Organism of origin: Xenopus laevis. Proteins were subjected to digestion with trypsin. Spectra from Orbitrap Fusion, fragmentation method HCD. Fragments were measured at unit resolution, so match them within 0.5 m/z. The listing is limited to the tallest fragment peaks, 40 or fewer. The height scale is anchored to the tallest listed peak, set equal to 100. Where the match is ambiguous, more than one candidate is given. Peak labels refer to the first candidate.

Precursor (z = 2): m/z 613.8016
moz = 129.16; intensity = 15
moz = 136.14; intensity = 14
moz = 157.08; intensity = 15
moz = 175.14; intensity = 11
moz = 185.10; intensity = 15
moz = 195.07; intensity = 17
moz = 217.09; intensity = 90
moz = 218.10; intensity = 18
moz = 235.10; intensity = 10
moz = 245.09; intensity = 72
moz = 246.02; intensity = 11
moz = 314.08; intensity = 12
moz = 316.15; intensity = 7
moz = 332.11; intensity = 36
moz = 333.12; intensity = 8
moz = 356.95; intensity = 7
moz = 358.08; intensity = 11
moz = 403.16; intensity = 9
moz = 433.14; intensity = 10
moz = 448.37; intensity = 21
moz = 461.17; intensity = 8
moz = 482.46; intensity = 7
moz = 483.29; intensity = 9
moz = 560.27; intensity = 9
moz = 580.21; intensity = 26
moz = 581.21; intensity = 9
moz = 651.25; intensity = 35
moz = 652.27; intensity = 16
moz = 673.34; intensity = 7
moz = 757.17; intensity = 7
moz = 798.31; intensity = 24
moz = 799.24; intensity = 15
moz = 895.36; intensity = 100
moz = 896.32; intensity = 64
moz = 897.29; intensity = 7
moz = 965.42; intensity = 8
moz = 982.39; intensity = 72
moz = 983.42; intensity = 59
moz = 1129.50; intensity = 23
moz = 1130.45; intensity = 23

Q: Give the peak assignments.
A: y1 = 175.14, y4 = 433.14, y5 = 580.21, y6 = 651.25, y7 = 798.31, y8 = 895.36, y8²⁺ = 448.37, y9 = 982.39, y10 = 1129.50, b2 = 245.09, b3 = 332.11, y1-H2O = 157.08, y9-NH3 = 965.42, b3-H2O = 314.08, a2 = 217.09, y5+i = 581.21, y6+i = 652.27, y7+i = 799.24, y8+i = 896.32

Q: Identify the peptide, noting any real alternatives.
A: PFSPFAFSNGR (confident)

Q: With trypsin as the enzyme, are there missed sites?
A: No, none.

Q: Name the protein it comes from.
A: Methylcrotonoyl-CoA carboxylase subunit alpha, mitochondrial (mccc1.S, Q6GMB7), residues 527 to 537 (not unique: other genes encoding it, 1).

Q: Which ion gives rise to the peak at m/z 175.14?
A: The peak at m/z 175.14 is assigned to y1, which represents the last residue (R), charge 1+.

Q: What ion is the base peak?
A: The ion at m/z 895.36 is y8, corresponding to the last 8 residues (PFAFSNGR), charge 1+.